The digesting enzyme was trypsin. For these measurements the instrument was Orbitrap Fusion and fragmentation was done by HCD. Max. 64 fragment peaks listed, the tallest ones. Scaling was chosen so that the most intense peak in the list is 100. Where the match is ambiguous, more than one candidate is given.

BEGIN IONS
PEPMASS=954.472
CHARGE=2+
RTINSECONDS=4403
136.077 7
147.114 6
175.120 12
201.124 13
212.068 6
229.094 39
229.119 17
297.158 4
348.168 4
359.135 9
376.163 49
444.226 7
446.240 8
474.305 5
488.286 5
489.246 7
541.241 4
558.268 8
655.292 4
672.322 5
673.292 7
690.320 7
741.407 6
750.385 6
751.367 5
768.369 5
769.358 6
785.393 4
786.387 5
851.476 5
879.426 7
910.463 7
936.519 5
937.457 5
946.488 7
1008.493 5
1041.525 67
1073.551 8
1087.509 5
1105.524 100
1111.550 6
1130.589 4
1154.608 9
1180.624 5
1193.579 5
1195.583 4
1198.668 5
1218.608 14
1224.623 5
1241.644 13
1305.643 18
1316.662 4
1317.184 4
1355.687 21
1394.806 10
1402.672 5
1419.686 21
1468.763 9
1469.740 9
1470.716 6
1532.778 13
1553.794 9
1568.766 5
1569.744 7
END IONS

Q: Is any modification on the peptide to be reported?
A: Yes, modified as follows: oxidation on M11.

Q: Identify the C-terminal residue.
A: R, arginine.

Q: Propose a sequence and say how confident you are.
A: NNFLNSLPEEM[+15.9949]ESLVR
ID confidence: very high
Other possibilities: none

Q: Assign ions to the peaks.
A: y1 (175.120) | int. SL (201.124) | b2-NH3 (212.068) | b2 (229.094) | a3 (348.168) | b3-NH3 (359.135) | b3 (376.163) | y4 (474.305) | b4 (489.246) | b6-NH3 (673.292) | b6 (690.320) | y6 (750.385) | b7-H2O (785.393) | b7-NH3 (786.387) | y7 (879.426) | y9-CH4SO (1041.525) | y9-H2O (1087.509) | y9 (1105.524) | y10-CH4SO (1154.608) | y10 (1218.608) | y11-CH4SO (1241.644) | y11 (1305.643) | y12-CH4SO (1355.687) | y12 (1419.686) | y13-CH4SO (1468.763) | y13 (1532.778)